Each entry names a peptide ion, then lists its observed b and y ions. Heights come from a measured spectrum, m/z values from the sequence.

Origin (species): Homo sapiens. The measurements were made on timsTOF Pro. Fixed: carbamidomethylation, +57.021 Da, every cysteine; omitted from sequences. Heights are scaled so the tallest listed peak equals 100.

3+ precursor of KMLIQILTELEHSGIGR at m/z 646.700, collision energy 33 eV
[232.1404, 28] y2
[260.1427, 50] b2
[313.6721, 34] y6++
[345.2245, 27] y3
[373.2268, 36] b3
[378.1934, 32] y7++
[402.2459, 42] y4
[420.7724, 21] b7++
[434.7354, 14] y8++
[471.2963, 27] b8++
[486.3109, 26] b4
[489.2780, 93] y5
[499.2567, 10] y9++
[549.7805, 15] y10++
[592.3596, 45] b10++
[606.3226, 26] y11++
[614.3694, 40] b5
[626.3369, 64] y6
[662.8646, 40] y12++
[726.8939, 39] y13++
[727.4535, 41] b6
[755.3795, 100] y7
[768.9263, 22] b13++
[783.4359, 33] y14++
[839.9780, 24] y15++
[840.5375, 25] b7
[868.4636, 31] y8
[905.4982, 21] y16++
[941.5853, 21] b8
[997.5062, 27] y9
[1070.6278, 11] b9
[1098.5538, 33] y10
[1211.6378, 11] y11
[1324.7219, 18] y12

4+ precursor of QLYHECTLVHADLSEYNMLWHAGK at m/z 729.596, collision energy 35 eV
[204.1343, 25] y2
[275.1714, 56] y3
[356.2005, 26] y6++
[405.2133, 21] b3
[412.2303, 66] y4
[421.7207, 21] y7++
[478.7422, 65] y8++
[542.2722, 33] b4
[560.2739, 18] y9++
[572.7764, 18] b9++
[598.3096, 100] y5
[624.7952, 28] y10++
[641.3058, 40] b10++
[668.3112, 16] y11++
[671.3148, 35] b5
[676.8244, 19] b11++
[711.3937, 40] y6
[734.3379, 26] b12++
[782.3666, 21] y13++
[790.8799, 10] b13++
[817.8852, 18] y14++
[831.3454, 9] b6
[834.3959, 30] b14++
[842.4341, 16] y7
[886.4147, 26] y15++
[898.9172, 45] b15++
[932.3931, 22] b7
[956.4771, 15] y8
[980.4489, 18] b16++
[1037.4703, 9] b17++
[1119.5404, 25] y9
[1144.5455, 4] b9
[1187.5514, 10] y20++
[1248.5830, 21] y10
[1335.6150, 24] y11
[1563.7261, 9] y13

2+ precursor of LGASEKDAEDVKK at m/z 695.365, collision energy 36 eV
[329.1819, 20] b4
[374.2762, 89] y3
[618.3457, 38] y5
[772.3835, 64] b8
[804.4098, 22] y7
[901.4261, 58] b9
[1016.4531, 100] b10
[1148.5793, 18] y10

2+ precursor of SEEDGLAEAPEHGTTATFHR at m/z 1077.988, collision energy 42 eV
[459.2463, 100] y3
[518.1729, 66] b5
[631.2570, 27] b6
[631.3311, 27] y5
[702.2941, 24] b7
[831.3367, 54] b8
[890.4479, 59] y8
[902.3738, 56] b9
[1156.5494, 24] y10
[1253.6022, 27] y11

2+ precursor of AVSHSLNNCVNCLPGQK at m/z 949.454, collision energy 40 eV
[395.2037, 49] b4
[429.2456, 44] y4
[482.2358, 76] b5
[542.3297, 100] y5
[595.3198, 40] b6
[702.3604, 98] y6
[709.3628, 45] b7
[816.4033, 38] y7
[983.4363, 18] b9
[1082.5048, 18] b10
[1189.5453, 93] y10

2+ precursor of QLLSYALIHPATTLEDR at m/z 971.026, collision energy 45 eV
[242.1499, 74] b2
[290.1459, 46] y2
[355.2340, 43] b3
[419.1885, 51] y3
[442.2660, 71] b4
[605.3293, 46] b5
[633.3203, 36] y5
[676.3665, 72] b6
[734.3679, 52] y6
[789.4505, 100] b7
[805.4050, 10] y7
[902.4578, 48] y8
[902.5346, 12] b8
[1039.5167, 50] y9
[1039.5935, 24] b9
[1152.6007, 50] y10
[1265.6848, 10] y11
[1308.7311, 32] b12
[1336.7219, 24] y12
[1586.8173, 47] y14